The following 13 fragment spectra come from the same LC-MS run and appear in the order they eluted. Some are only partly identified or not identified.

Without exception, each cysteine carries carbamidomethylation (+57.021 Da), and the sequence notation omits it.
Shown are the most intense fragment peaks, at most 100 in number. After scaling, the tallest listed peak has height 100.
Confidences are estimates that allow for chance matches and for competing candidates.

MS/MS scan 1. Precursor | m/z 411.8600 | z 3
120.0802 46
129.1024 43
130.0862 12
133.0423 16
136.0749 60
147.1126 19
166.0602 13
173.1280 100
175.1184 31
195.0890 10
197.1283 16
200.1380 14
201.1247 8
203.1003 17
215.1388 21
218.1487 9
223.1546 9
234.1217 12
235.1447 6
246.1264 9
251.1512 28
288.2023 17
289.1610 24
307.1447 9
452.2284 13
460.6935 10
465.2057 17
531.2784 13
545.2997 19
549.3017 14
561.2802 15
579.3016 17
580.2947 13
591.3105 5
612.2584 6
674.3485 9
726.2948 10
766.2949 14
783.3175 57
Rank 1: SLLHGNCYNR [high]
Precursor error: -11.2 ppm
Matched peaks: a2 (173.1280) | immonium Y (136.0749) | y6 (783.3175) | y1 (175.1184) | internal LH (251.1512) | y2 (289.1610) | immonium C(cam) (133.0423) | y6-NH3 (766.2949) | y3 (452.2284) | y5 (726.2948) | internal HG (195.0890) | y7++ (460.6935) | internal LH-CO (223.1546) | b2 (201.1247) | y4 (612.2584)

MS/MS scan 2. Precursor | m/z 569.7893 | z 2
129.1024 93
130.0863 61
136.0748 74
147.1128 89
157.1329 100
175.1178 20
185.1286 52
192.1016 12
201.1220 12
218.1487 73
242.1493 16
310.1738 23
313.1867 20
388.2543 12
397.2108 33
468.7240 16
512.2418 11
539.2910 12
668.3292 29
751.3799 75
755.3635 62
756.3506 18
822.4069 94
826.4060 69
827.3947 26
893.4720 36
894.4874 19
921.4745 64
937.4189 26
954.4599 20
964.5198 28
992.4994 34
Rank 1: ALQASVGN(+0.98)SYK [high]
Precursor error: -2.2 ppm
Matched peaks: a2 (157.1329) | y1-H2O (129.1024) | y1 (147.1128) | immonium Y (136.0748) | y8 (826.4060) | y7 (755.3635) | y1-NH3 (130.0863) | b2 (185.1286) | y3 (397.2108) | y6 (668.3292) | y9-NH3 (937.4189) | y2 (310.1738) | b3 (313.1867) | y9 (954.4599) | internal LQ (242.1493) | y9-H2O++ (468.7240) | y4 (512.2418)

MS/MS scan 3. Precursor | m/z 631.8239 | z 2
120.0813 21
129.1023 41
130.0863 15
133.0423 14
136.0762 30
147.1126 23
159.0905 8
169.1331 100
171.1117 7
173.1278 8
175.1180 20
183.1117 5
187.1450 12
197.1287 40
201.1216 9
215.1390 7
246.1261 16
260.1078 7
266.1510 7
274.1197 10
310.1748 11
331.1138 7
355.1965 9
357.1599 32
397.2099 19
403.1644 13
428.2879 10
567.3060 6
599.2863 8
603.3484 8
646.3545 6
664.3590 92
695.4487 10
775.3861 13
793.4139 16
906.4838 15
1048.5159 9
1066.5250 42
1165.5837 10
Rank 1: PVCLEPGLSYK [high]
Precursor error: -3.5 ppm
Matched peaks: a2 (169.1331) | y6 (664.3590) | y9 (1066.5250) | y1-H2O (129.1023) | b2 (197.1287) | b3 (357.1599) | immonium Y (136.0762) | y1 (147.1126) | y3 (397.2099) | y7 (793.4139) | internal CL-CO (246.1261) | y1-NH3 (130.0863) | y8 (906.4838) | immonium C(cam) (133.0423) | y7-H2O (775.3861) | internal CLE (403.1644) | y2 (310.1748) | y10 (1165.5837) | internal CL (274.1197) | internal PGLS (355.1965) | y9-H2O (1048.5159) | internal LS (201.1216) | b5 (599.2863) | internal LS-CO (173.1278) | internal GL (171.1117) | internal VC (260.1078) | y6-H2O (646.3545) | y5 (567.3060) | internal LS-H2O (183.1117)

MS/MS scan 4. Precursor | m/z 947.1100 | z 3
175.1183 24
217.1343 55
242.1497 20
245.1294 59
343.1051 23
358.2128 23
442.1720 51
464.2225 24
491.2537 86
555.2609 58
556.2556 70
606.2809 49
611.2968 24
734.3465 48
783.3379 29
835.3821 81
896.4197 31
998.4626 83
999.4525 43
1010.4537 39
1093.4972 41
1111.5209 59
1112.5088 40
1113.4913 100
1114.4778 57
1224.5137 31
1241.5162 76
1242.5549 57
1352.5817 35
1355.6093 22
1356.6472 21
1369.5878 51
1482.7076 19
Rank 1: ASPAHFGDINTPFLQQDYTQDSQTR via the M+2 peak [high]
Matched peaks: y9 (1113.4913) | y4 (491.2537) | y8 (998.4626) | y7 (835.3821) | y10 (1241.5162) | b11++ (556.2556) | b11 (1111.5209) | internal PF (245.1294) | internal PF-CO (217.1343) | y11 (1369.5878) | y5 (606.2809) | y6 (734.3465) | b11-H2O (1093.4972) | b10 (1010.4537) | y11-NH3 (1352.5817) | b9 (896.4197) | y10-NH3 (1224.5137) | b8 (783.3379) | b5 (464.2225) | b6 (611.2968) | y1 (175.1183) | internal PFL (358.2128) | b13 (1355.6093) | internal LQ (242.1497) | y12 (1482.7076)

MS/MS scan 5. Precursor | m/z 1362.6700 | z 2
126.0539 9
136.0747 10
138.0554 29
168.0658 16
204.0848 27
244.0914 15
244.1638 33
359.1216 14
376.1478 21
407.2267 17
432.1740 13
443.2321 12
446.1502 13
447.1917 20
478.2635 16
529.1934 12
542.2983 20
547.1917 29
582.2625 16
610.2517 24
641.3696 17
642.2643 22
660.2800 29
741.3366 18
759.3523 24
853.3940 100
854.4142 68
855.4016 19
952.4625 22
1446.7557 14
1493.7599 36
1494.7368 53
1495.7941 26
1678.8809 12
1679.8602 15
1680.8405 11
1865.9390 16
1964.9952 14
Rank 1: TSDQDLVVDAGQPLTMVVPYDAYPK via the M+2 peak [fairly high]
Matched peaks: y7 (853.3940) | y13 (1493.7599) | y2 (244.1638) | b5 (547.1917) | b6 (660.2800) | b7 (759.3523) | internal PYDAY (610.2517) | b6-H2O (642.2643) | y8 (952.4625) | internal PYD (376.1478) | internal PLTMV (542.2983) | b7-H2O (741.3366) | internal PLTMVV (641.3696) | y3 (407.2267) | y4 (478.2635) | internal DQ (244.0914) | internal SDQD (446.1502) | b4 (432.1740) | internal PLTM (443.2321) | b5-H2O (529.1934) | y15 (1678.8809) | immonium Y (136.0747)

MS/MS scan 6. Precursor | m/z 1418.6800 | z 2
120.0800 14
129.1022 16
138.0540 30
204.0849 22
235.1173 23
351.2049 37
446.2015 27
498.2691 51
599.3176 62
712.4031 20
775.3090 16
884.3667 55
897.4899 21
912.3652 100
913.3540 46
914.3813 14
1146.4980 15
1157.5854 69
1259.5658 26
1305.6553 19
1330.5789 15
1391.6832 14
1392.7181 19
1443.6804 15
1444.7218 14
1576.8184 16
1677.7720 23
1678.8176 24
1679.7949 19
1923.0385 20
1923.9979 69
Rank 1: VQGGCDSAHPHLALSFPYGQLTFGFK via the M+2 peak [medium] / VQGGCDSAHPHLALSFPYGQ(+0.98)LTFGFK via the M+1 peak [very low]
The 1 Da shift has two readings: isotope or deamidation.
Matched peaks for the first candidate: b9 (912.3652) | y10 (1157.5854) | y5 (599.3176) | a9 (884.3667) | y4 (498.2691) | y3 (351.2049) | internal PYGQ (446.2015) | b12 (1259.5658) | internal HP (235.1173) | b16 (1677.7720) | y8 (897.4899) | y17 (1923.0385) | y6 (712.4031) | b8 (775.3090) | y1-H2O (129.1022) | b14 (1443.6804) | b13 (1330.5789) | y12 (1391.6832) | immonium F (120.0800)

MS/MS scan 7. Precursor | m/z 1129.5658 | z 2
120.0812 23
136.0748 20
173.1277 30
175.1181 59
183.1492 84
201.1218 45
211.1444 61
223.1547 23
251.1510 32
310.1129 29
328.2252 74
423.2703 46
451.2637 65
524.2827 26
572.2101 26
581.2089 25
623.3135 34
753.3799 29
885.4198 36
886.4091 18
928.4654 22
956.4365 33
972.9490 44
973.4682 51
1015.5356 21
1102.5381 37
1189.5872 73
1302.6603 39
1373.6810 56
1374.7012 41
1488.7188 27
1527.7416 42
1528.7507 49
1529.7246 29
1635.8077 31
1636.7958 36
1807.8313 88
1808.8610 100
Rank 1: SLLHGDFDALSSSSGLFSYVR [fairly high]
Precursor error: +6.9 ppm
Matched peaks: y17 (1807.8313) | y11 (1189.5872) | b4 (451.2637) | y1 (175.1181) | y13 (1373.6810) | a4 (423.2703) | b2 (201.1218) | y18++ (972.9490) | y12 (1302.6603) | y10 (1102.5381) | b8 (885.4198) | b6 (623.3135) | b9 (956.4365) | internal LH (251.1510) | y15 (1635.8077) | a2 (173.1277) | internal HGD (310.1129) | y14 (1488.7188) | y4 (524.2827) | immonium F (120.0812) | internal LH-CO (223.1547) | y8 (928.4654) | y9 (1015.5356) | immonium Y (136.0748)

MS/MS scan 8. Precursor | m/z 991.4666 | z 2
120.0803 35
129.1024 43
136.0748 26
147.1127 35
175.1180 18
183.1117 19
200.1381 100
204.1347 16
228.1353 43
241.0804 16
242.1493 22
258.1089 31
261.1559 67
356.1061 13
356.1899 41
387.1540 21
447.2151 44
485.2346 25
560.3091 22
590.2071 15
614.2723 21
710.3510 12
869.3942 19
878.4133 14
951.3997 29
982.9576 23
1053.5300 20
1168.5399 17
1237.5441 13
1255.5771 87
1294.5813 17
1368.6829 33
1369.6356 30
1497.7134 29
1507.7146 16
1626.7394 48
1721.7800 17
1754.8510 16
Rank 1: NLQEEISDLTEQLGEGGK plus a sodium ion in place of a proton (+21.982 Da), site not determined [fairly high]
Matched peaks: a2 (200.1381) | y12 (1255.5771) | y3 (261.1559) | y15 (1626.7394) | y5 (447.2151) | y1-H2O (129.1024) | b2 (228.1353) | b3 (356.1899) | y1 (147.1127) | y13 (1368.6829) | internal QE (258.1089) | y14 (1497.7134) | b4 (485.2346) | precursor-NH3++ (982.9576) | y6 (560.3091) | internal LQ (242.1493) | b5 (614.2723) | internal QEE (387.1540) | y10 (1053.5300) | y16-NH3++ (869.3942) | y11 (1168.5399) | b15 (1721.7800) | b11 (1294.5813) | y2 (204.1347) | y12-H2O (1237.5441)

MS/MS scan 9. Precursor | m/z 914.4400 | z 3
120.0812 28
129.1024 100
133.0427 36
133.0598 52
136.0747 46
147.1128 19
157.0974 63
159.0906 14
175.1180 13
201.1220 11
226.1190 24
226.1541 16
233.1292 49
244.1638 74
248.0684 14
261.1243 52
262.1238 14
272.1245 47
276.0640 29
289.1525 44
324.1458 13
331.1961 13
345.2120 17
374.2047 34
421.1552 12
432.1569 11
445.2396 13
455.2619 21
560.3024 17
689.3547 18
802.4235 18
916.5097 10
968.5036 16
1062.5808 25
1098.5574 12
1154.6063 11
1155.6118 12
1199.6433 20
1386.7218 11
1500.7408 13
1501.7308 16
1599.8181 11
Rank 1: GVDCPYLATYVDWHFLLESQTPK via the M+2 peak [high]
Matched peaks: a2 (129.1024) | y2 (244.1638) | b2 (157.0974) | internal PY (261.1243) | internal PY-CO (233.1292) | b3 (272.1245) | immonium Y (136.0747) | immonium C(cam) (133.0427) | internal PYL (374.2047) | internal DC (276.0640) | immonium F (120.0812) | y9 (1062.5808) | y4-H2O (455.2619) | y10 (1199.6433) | y1 (147.1128) | y7 (802.4235) | y6 (689.3547) | y5 (560.3024) | y3 (345.2120) | y2-H2O (226.1541) | internal DC-CO (248.0684) | immonium W (159.0906) | y12 (1500.7408) | internal WH (324.1458) | internal CPY (421.1552) | y19++ (1154.6063) | b4 (432.1569) | y13 (1599.8181)

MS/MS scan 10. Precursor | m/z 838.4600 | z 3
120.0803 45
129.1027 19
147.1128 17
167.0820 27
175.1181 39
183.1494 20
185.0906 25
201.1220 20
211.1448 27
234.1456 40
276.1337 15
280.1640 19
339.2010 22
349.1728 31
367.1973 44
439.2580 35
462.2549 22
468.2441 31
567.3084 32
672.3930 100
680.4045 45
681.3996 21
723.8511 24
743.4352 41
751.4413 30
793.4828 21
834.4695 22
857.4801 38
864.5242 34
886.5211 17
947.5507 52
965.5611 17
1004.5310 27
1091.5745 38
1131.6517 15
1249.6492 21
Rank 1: IPLQEVLATPSLSASFNAPLLDSK via the M+2 peak [high]
Matched peaks: y6 (672.3930) | b9-H2O (947.5507) | immonium F (120.0803) | b6 (680.4045) | y7 (743.4352) | y2 (234.1456) | y10 (1091.5745) | y8 (857.4801) | internal PLLD (439.2580) | b8 (864.5242) | y3 (349.1728) | internal PLQE (468.2441) | y9 (1004.5310) | internal PS-H2O (167.0820) | b2 (211.1448) | internal PS (185.0906) | internal PLQ (339.2010) | y4 (462.2549) | b7 (793.4828) | y12 (1249.6492) | a2 (183.1494) | internal SL (201.1220) | y1-H2O (129.1027) | y1 (147.1128) | b9 (965.5611) | b11-H2O (1131.6517)

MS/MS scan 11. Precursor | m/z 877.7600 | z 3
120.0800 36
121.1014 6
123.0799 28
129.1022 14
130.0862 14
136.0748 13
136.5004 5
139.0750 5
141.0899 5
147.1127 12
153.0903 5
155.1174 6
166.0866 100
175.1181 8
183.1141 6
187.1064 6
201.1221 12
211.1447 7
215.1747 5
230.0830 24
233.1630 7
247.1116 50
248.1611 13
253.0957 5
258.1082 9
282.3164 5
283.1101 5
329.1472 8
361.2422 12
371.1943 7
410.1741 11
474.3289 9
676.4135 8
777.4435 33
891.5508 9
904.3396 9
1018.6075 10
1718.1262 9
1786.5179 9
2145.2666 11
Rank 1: VM(+15.99)YMDEDHLFSVEQITAMLLTK via the M+1 peak [fairly high]
Matched peaks: b2 (247.1116) | immonium F (120.0800) | y1-H2O (129.1022) | y1-NH3 (130.0862) | immonium Y (136.0748) | y2 (248.1611) | y1 (147.1127) | y3 (361.2422) | b3 (410.1741) | y9 (1018.6075) | y4 (474.3289) | y6 (676.4135) | internal EQI (371.1943) | b2-CH4SO (183.1141)

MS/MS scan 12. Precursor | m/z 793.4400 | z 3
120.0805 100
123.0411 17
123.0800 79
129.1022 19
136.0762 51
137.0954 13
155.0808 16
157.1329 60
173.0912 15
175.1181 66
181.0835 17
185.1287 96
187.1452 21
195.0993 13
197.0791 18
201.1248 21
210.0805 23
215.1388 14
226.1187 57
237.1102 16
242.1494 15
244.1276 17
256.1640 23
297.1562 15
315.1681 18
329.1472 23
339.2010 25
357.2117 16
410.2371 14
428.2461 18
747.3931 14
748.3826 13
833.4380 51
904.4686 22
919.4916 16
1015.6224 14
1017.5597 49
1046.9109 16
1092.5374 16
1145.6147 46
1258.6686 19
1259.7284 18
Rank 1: LAATALGGGFFLLQLASHTGYIR via the M+1 peak [fairly high]
Matched peaks: immonium F (120.0805) | b2 (185.1287) | y1 (175.1181) | a2 (157.1329) | internal AAT-H2O (226.1187) | y7 (833.4380) | immonium Y (136.0762) | y9 (1017.5597) | y10 (1145.6147) | b4-H2O (339.2010) | b3 (256.1640) | y8 (904.4686) | y11 (1258.6686) | b5 (428.2461) | internal AATA (315.1681) | internal AAT (244.1276) | internal AT-H2O (155.0808) | b4 (357.2117) | internal LQ (242.1494) | internal AT (173.0912) | b5-H2O (410.2371)

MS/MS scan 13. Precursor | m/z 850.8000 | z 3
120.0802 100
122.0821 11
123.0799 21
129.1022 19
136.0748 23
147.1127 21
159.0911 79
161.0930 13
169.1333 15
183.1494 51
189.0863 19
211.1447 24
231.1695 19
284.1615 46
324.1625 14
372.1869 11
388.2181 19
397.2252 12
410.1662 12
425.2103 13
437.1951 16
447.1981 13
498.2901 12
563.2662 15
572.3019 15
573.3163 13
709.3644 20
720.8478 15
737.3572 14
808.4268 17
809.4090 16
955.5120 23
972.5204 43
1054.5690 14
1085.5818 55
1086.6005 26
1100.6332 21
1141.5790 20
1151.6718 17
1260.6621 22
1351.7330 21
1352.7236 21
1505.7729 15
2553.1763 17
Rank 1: TSLFTVSHVIIPLWFVHYYVK via the M+1 peak [high]
Matched peaks: immonium F (120.0802) | immonium W (159.0911) | b10 (1085.5818) | internal IP-CO (183.1494) | b3-H2O (284.1615) | b9 (972.5204) | internal IP (211.1447) | immonium Y (136.0748) | y7 (955.5120) | y10 (1351.7330) | y1 (147.1127) | y5 (709.3644) | y8 (1141.5790) | y1-H2O (129.1022) | b2 (189.0863) | y6 (808.4268) | y4 (572.3019) | a2 (161.0930) | internal TVSH (425.2103) | internal PLW (397.2252)

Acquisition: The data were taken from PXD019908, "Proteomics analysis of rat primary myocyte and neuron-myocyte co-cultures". The sample is from Rattus norvegicus. The study asks how sympathetic neurons affect cardiomyocyte network dynamics and conduction, using neonatal rat cardiomyocyte monocultures and sympathetic stellate neuron–cardiomyocyte co-cultures. Label-free proteomics compared co-cultures with myocyte monocultures. Only the co-culture runs are in this set. Protein cleavage by trypsin. Instrument: Q Exactive.